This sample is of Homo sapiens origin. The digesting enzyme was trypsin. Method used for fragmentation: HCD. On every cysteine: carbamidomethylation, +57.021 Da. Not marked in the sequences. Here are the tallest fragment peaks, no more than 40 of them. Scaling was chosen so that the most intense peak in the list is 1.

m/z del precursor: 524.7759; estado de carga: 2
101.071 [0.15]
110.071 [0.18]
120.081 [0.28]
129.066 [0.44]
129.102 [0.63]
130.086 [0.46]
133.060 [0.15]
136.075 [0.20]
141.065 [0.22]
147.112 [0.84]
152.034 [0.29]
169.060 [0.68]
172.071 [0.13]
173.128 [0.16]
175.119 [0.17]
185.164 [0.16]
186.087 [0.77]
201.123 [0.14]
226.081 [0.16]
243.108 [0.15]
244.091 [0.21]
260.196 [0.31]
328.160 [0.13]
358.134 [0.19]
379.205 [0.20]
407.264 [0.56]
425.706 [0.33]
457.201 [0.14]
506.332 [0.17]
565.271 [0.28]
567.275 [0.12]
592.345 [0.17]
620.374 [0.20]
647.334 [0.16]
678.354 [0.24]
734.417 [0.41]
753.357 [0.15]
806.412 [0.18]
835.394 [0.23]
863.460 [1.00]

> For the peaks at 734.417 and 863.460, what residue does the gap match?
Here the gap is 129.043, a match for glutamate (E) with its residue mass of 129.043.

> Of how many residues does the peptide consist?
Residues: 9.

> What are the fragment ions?
147.112 -> y1, 260.196 -> y2, 407.264 -> y3, 506.332 -> y4, 620.374 -> y5, 734.417 -> y6, 863.460 -> y7, 186.087 -> b2, 129.102 -> y1-H2O, 130.086 -> y1-NH3, 169.060 -> b2-NH3, 226.081 -> internal EN-H2O, 244.091 -> internal EN, 328.160 -> internal NNV, 358.134 -> internal ENN, 457.201 -> internal ENNV, 101.071 -> imm(Q), 120.081 -> imm(F)

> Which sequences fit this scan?
GQENNVFIK (prob. 99%)

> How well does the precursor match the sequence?
A theoretical m/z of 524.7747 puts the error at +2.2 ppm.

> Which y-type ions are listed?
y1, y2, y3, y4, y5, y6 and y7.